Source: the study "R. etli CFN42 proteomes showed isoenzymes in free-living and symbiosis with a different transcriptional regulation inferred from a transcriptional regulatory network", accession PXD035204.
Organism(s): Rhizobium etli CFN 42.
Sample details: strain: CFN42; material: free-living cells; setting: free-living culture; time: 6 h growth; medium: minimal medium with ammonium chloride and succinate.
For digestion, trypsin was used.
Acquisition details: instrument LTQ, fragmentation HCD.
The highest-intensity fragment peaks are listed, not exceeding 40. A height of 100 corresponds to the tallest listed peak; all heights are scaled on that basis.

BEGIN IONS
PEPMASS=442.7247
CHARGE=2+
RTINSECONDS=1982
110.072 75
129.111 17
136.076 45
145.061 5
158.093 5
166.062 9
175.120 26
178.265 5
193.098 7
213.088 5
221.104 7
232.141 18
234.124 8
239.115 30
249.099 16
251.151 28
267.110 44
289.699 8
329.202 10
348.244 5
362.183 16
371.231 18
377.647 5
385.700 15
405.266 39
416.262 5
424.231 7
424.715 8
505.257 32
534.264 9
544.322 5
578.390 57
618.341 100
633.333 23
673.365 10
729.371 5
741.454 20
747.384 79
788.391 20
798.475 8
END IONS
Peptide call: HELGAMAR (99%)
Mass error: +1.6 ppm
Matched intensity: 50%
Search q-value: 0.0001
Taxon: Rhizobium etli
Order not fixed by the main ion series: G4-A7
Peak annotations: [(175.120, "y1"), (505.257, "y5"), (618.341, "y6"), (747.384, "y7"), (267.110, "b2"), (158.093, "y1-17"), (729.371, "y7-18"), (249.099, "b2-18"), (362.183, "b3-18"), (239.115, "a2"), (110.072, "imm H")]